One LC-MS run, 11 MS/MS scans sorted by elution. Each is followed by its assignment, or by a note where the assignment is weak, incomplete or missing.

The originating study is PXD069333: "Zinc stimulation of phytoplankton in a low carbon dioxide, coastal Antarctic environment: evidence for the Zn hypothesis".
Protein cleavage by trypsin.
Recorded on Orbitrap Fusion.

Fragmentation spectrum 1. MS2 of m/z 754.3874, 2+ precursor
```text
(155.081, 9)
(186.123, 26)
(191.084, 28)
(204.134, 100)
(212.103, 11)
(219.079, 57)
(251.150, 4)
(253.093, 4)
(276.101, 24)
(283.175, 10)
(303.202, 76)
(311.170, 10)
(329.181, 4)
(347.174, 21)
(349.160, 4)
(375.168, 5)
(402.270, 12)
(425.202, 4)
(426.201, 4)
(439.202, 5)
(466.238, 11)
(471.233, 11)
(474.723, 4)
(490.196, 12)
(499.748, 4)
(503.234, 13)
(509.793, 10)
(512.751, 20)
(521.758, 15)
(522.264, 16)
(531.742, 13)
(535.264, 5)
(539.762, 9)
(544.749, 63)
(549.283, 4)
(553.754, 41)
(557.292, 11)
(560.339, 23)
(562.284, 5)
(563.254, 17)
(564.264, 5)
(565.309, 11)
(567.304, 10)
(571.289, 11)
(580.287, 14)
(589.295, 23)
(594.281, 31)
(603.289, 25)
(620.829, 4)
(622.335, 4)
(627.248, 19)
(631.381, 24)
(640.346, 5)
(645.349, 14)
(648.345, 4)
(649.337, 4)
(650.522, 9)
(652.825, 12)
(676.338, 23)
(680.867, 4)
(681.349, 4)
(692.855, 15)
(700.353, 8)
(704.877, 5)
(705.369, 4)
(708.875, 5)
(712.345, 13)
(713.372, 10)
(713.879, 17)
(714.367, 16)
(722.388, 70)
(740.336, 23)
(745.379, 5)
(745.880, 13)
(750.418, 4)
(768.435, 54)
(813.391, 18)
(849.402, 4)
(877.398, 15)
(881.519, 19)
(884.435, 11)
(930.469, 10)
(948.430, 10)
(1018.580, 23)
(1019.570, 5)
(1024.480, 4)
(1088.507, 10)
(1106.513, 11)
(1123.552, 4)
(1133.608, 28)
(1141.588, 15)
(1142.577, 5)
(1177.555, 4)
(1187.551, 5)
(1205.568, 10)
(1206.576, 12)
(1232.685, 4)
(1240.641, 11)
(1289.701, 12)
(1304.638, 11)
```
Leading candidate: M(ox)AGVDHIHAGTVVGK, probability 0.90
Assignments: 155.08 [b2-CH4SO]; 186.12 [y2-H2O]; 191.08 [a2]; 204.13 [y2]; 212.10 [b3-CH4SO]; 219.08 [b2]; 251.15 [internal HI]; 253.09 [internal DH]; 276.10 [b3]; 303.20 [y3]; 311.17 [b4-CH4SO]; 329.18 [internal AGTV]; 347.17 [a4]; 375.17 [b4]; 402.27 [y4]; 426.20 [b5-CH4SO]; 439.20 [b8++]; 474.72 [b9++]; 490.20 [b5]; 503.23 [b10++]; 509.79 [y10++]; 544.75 [b11-H2O++]; 553.75 [b11++]; 560.34 [y6]; 563.25 [b6-CH4SO]; 567.30 [y11++]; 594.28 [b12-H2O++]; 603.29 [b12++]; 627.25 [b6]; 631.38 [y7]; 645.35 [y13++]; 652.83 [b13++]; 676.34 [b7-CH4SO]; 680.87 [y14++]; 712.35 [a7]; 722.39 [prec-CH4SO++]; 740.34 [b7]; 745.38 [prec-H2O++]; 745.88 [prec-NH3++]; 750.42 [y8-H2O]; 768.44 [y8]; 849.40 [a8]; 877.40 [b8]; 881.52 [y9]; 884.44 [b9-CH4SO]; 948.43 [b9]; 1018.58 [y10]; 1106.51 [b11]; 1133.61 [y11]; 1187.55 [b12-H2O]; 1205.57 [b12]; 1206.58 [b12 13C]; 1232.69 [y12]; 1240.64 [b13-CH4SO]; 1289.70 [y13]; 1304.64 [b13]

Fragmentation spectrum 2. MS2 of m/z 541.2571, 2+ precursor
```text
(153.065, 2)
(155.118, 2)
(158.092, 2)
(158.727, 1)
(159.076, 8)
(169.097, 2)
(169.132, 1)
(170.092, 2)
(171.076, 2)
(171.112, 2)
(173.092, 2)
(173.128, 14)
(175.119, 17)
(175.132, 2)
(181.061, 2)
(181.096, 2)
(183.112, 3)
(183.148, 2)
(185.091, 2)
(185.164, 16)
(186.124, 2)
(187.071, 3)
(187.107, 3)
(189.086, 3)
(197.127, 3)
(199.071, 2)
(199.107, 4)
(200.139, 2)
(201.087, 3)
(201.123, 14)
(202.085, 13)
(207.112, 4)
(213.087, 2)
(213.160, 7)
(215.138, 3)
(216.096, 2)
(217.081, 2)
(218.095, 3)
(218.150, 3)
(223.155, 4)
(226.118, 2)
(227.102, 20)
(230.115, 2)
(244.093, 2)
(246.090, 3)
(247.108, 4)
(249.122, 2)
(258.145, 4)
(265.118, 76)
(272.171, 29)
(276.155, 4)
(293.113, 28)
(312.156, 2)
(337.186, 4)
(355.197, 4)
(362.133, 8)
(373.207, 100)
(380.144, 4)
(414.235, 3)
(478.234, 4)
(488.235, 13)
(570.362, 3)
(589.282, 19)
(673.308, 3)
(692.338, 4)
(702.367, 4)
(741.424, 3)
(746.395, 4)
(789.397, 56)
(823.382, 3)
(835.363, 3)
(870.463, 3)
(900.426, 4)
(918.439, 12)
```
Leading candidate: not identified

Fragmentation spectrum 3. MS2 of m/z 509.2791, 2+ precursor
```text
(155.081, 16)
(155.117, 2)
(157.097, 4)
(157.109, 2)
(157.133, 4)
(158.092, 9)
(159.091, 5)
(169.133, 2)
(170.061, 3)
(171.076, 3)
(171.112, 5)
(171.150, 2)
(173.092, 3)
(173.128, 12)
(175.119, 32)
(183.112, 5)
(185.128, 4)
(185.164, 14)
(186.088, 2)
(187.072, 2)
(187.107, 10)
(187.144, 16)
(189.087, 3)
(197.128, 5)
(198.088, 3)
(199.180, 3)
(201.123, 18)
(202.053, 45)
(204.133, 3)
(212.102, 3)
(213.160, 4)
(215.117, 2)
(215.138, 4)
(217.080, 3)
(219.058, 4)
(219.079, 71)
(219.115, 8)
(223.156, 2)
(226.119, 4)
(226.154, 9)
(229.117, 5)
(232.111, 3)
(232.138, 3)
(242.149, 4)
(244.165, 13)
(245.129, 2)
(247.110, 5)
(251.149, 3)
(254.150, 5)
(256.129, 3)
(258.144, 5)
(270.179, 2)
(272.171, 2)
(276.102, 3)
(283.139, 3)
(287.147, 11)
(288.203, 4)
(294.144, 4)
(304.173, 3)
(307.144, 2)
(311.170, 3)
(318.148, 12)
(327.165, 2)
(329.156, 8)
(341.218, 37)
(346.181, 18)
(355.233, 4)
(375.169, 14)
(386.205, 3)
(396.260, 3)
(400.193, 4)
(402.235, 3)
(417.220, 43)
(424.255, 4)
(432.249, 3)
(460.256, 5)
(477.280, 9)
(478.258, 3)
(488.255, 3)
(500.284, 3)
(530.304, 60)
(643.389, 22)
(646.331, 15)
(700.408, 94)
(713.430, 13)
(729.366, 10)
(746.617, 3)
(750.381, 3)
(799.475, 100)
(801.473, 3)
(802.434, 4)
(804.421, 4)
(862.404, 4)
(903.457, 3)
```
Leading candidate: AM(ox)VGIIAGGGR, probability 0.75
Assignments: 155.08 [b2-CH4SO]; 157.10 [internal VG]; 157.11 [y1-H2O]; 157.13 [internal IA-CO]; 158.09 [y1-NH3]; 171.11 [internal GI]; 175.12 [y1]; 185.13 [internal IA]; 186.09 [internal AGG]; 219.08 [b2]; 219.12 [internal M(ox)V-CO]; 232.14 [y2]; 242.15 [internal IAG]; 247.11 [internal M(ox)V]; 254.15 [b3-CH4SO]; 270.18 [internal VGI]; 311.17 [b4-CH4SO]; 318.15 [b3]; 329.16 [y4-NH3]; 346.18 [y4]; 355.23 [internal GIIA]; 375.17 [b4]; 400.19 [y5-NH3]; 417.22 [y5]; 424.26 [b5-CH4SO]; 460.26 [a5]; 477.28 [prec-CH4SO++]; 488.26 [b5]; 530.30 [y6]; 643.39 [y7]; 700.41 [y8]; 799.48 [y9]

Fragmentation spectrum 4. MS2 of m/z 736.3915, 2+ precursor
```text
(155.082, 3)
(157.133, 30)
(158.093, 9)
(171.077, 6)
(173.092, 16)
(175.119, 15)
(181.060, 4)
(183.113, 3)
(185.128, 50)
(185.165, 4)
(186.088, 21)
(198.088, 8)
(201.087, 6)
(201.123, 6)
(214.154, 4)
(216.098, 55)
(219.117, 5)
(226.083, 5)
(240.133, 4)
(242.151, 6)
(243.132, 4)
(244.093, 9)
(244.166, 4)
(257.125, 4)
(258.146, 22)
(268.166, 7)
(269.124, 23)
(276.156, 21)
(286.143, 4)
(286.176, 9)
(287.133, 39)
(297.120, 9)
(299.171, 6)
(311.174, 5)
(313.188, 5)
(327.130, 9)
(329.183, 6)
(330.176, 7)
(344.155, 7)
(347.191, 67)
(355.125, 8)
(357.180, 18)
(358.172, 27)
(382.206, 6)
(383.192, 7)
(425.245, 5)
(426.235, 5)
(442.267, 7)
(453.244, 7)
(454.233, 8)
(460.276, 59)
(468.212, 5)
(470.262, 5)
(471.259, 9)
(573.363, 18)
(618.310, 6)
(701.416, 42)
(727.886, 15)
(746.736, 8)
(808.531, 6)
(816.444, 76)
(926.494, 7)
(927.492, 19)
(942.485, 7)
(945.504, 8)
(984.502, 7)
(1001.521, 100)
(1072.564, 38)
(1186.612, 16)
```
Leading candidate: IATNAGQN(deam)GAIIAEK, probability 0.99
Assignments: 155.08 [internal AT-H2O]; 157.13 [a2]; 158.09 [internal NA-CO]; 173.09 [internal AT]; 185.13 [b2]; 186.09 [internal NA]; 198.09 [internal TN-H2O]; 201.09 [internal AE]; 216.10 [internal TN]; 242.15 [internal GAI]; 244.09 [internal QN(deam)]; 257.13 [internal AGQ]; 258.15 [y2-H2O]; 268.17 [b3-H2O]; 269.12 [internal ATN-H2O]; 276.16 [y2]; 286.18 [b3]; 287.13 [internal ATN]; 329.18 [y3-H2O]; 344.16 [internal TNAG]; 347.19 [y3]; 357.18 [internal N(deam)GAI]; 358.17 [internal ATNA]; 382.21 [b4-H2O]; 383.19 [b4-NH3]; 442.27 [y4-H2O]; 453.24 [b5-H2O]; 454.23 [b5-NH3]; 460.28 [y4]; 471.26 [b5]; 573.36 [y5]; 701.42 [y7]; 727.89 [prec-NH3++]; 816.44 [y8]; 926.49 [y9-H2O]; 927.49 [y9-NH3]; 984.50 [y10-NH3]; 1001.52 [y10]; 1072.56 [y11]; 1186.61 [y12]

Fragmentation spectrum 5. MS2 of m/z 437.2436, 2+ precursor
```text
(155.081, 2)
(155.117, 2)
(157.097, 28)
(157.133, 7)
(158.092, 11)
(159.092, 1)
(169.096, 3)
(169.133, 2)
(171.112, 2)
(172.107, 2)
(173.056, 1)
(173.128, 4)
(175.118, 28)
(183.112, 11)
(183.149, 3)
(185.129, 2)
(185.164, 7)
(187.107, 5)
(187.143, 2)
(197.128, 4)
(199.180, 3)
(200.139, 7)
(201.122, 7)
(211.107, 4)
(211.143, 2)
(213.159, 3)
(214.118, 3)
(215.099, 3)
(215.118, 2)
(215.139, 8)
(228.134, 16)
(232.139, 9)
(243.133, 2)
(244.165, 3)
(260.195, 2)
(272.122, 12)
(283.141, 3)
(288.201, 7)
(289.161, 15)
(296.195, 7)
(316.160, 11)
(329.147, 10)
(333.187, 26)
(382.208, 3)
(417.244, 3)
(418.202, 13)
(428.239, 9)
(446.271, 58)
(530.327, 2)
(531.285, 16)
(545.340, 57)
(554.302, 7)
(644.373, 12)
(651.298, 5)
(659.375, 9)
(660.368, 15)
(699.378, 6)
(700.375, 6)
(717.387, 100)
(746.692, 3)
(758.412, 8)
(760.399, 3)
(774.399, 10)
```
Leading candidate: GVGDVLTGR, probability 0.75
Assignments: 157.10 [b2]; 158.09 [y1-NH3]; 173.06 [internal GD]; 175.12 [y1]; 185.16 [internal VL-CO]; 187.14 [internal LT-CO]; 197.13 [internal LT-H2O]; 213.16 [internal VL]; 214.12 [b3]; 215.14 [internal LT]; 232.14 [y2]; 272.12 [internal VGD]; 316.16 [y3-NH3]; 329.15 [b4]; 333.19 [y3]; 428.24 [prec-H2O++]; 446.27 [y4]; 545.34 [y5]; 660.37 [y6]; 717.39 [y7]

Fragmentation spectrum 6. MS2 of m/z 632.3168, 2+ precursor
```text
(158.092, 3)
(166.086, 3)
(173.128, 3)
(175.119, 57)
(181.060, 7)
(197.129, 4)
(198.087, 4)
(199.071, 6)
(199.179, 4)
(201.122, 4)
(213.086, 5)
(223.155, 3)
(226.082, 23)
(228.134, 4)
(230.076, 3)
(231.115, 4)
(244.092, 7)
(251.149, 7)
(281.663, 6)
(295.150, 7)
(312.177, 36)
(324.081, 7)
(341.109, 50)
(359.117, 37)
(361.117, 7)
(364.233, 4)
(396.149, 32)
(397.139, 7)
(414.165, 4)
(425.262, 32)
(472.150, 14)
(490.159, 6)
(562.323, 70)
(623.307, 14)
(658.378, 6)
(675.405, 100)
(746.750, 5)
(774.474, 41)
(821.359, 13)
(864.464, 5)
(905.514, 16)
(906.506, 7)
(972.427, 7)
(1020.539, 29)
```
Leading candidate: ENDMVLHLHR, probability 0.75
Assignments: 158.09 [y1-NH3]; 175.12 [y1]; 223.16 [internal LH-CO]; 226.08 [b2-H2O]; 230.08 [internal ND]; 231.12 [internal MV]; 244.09 [b2]; 251.15 [internal LH]; 295.15 [y2-NH3]; 312.18 [y2]; 341.11 [b3-H2O]; 359.12 [b3]; 361.12 [internal NDM]; 364.23 [internal LHL]; 425.26 [y3]; 472.15 [b4-H2O]; 490.16 [b4]; 562.32 [y4]; 623.31 [prec-H2O++]; 658.38 [y5-NH3]; 675.41 [y5]; 774.47 [y6]; 821.36 [b7-H2O]; 905.51 [y7]; 1020.54 [y8]

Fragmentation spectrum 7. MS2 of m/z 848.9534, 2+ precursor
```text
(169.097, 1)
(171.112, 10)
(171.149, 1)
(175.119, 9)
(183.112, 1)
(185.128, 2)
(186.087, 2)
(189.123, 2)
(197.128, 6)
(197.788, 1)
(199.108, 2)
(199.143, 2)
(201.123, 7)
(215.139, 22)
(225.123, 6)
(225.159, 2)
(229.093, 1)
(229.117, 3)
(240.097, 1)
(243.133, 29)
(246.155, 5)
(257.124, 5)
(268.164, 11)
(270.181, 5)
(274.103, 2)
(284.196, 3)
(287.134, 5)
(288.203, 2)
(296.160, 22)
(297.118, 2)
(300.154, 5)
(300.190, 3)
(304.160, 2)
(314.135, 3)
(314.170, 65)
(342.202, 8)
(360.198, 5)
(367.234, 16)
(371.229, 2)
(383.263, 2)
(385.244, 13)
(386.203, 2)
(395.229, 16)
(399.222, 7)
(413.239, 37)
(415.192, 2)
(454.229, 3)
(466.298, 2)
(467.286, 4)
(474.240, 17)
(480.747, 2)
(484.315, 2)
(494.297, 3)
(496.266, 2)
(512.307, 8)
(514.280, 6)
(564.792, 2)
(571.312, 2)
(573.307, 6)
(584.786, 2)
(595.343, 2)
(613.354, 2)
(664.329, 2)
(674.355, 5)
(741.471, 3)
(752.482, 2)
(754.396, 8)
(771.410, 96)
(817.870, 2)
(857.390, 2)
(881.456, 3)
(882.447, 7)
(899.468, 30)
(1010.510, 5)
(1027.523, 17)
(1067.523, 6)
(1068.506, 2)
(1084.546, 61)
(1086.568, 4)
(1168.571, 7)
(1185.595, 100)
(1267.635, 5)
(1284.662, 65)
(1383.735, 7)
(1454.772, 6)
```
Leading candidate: ELAVVTGQQPTVNNAR, probability 0.75
Assignments: 171.11 [internal AV]; 171.15 [internal VV-CO]; 175.12 [y1]; 183.11 [internal VT-H2O]; 185.13 [internal LA]; 186.09 [internal GQ]; 199.11 [internal PT]; 199.14 [internal VV]; 201.12 [internal VT]; 215.14 [a2]; 225.12 [b2-H2O]; 229.09 [internal NN]; 243.13 [b2]; 246.16 [y2]; 257.12 [internal QQ]; 270.18 [internal AVV]; 284.20 [internal LAV]; 287.13 [internal TGQ]; 296.16 [b3-H2O]; 300.19 [internal VVT]; 314.17 [b3]; 360.20 [y3]; 371.23 [internal AVVT]; 383.26 [internal LAVV]; 385.24 [a4]; 386.20 [internal VTGQ]; 395.23 [b4-H2O]; 413.24 [b4]; 415.19 [internal TGQQ]; 474.24 [y4]; 484.32 [a5]; 494.30 [b5-H2O]; 512.31 [b5]; 573.31 [y5]; 584.79 [y11-NH3++]; 595.34 [b6-H2O]; 613.35 [b6]; 674.36 [y6]; 771.41 [y7]; 881.46 [y8-H2O]; 882.45 [y8-NH3]; 899.47 [y8]; 1027.52 [y9]; 1067.52 [y10-NH3]; 1084.55 [y10]; 1168.57 [y11-NH3]; 1185.60 [y11]; 1267.64 [y12-NH3]; 1284.66 [y12]; 1383.74 [y13]; 1454.77 [y14]

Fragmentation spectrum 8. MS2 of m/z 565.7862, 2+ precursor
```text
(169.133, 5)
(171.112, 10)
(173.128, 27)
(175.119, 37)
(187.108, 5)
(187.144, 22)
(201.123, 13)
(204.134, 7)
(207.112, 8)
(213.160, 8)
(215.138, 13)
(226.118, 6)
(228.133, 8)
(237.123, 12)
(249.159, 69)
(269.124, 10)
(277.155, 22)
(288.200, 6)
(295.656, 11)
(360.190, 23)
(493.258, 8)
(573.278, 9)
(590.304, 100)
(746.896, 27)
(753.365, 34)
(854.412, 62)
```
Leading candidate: LYTYQLC(pam)R, probability 0.35; else LYTYQIC(pam)R, probability 0.35
Assignments under the best match: 175.12 [y1]; 249.16 [a2]; 277.16 [b2]; 295.66 [y4++]; 360.19 [b3-H2O]; 573.28 [y4-NH3]; 590.30 [y4]; 753.37 [y5]; 854.41 [y6]

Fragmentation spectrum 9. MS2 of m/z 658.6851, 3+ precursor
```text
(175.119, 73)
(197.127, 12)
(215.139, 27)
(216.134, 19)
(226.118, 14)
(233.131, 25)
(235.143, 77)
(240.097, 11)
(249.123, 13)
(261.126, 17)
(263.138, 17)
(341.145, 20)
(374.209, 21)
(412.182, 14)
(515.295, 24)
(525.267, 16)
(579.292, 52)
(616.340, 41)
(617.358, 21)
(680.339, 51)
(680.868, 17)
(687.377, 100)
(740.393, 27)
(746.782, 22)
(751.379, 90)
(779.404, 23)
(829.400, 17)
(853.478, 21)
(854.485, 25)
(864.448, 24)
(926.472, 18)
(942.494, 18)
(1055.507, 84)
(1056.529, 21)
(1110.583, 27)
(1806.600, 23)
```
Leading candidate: SKPQDAIIEQIATGSM(ox)LR, probability 0.90
Assignments: 175.12 [y1]; 216.13 [b2]; 341.15 [internal PQD]; 412.18 [internal PQDA]; 515.30 [y5-CH4SO]; 525.27 [internal PQDAI]; 579.29 [y5]; 616.34 [y6-CH4SO]; 680.34 [y6]; 687.38 [y7-CH4SO]; 740.39 [b7]; 751.38 [y7]; 853.48 [b8]; 1110.58 [b10]

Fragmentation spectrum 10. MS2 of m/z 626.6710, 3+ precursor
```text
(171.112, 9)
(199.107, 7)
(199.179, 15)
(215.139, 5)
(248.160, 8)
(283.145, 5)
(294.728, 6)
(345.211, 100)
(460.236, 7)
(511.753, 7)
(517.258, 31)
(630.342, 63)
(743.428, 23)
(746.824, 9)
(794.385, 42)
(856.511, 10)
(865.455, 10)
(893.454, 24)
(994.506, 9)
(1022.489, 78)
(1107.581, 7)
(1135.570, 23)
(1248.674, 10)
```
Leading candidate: unassigned

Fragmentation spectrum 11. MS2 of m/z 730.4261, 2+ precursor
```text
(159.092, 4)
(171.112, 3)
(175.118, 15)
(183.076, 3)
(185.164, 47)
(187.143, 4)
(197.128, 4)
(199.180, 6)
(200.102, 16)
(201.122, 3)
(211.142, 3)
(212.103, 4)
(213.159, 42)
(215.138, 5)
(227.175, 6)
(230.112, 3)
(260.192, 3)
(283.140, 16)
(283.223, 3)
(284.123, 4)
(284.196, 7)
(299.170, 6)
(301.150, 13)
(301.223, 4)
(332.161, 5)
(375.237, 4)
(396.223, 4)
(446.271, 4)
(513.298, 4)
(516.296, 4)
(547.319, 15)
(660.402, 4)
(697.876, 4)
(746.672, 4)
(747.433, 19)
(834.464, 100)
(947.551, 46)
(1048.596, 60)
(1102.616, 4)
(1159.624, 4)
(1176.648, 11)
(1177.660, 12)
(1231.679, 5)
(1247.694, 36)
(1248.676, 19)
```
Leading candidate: LVAQTISSLTASLR, probability 0.75
Assignments: 171.11 [internal VA]; 175.12 [y1]; 185.16 [a2]; 187.14 [internal TI-CO]; 197.13 [internal TI-H2O]; 200.10 [internal AQ]; 201.12 [internal IS]; 212.10 [internal QT-H2O]; 213.16 [b2]; 215.14 [internal TI]; 230.11 [internal QT]; 283.14 [internal AQT-H2O]; 284.20 [b3]; 299.17 [internal VAQ]; 301.15 [internal AQT]; 375.24 [y3]; 446.27 [y4]; 513.30 [b5]; 547.32 [y5]; 660.40 [y6]; 747.43 [y7]; 834.46 [y8]; 947.55 [y9]; 1048.60 [y10]; 1159.62 [y11-NH3]; 1176.65 [y11]; 1177.66 [y11 13C]; 1247.69 [y12]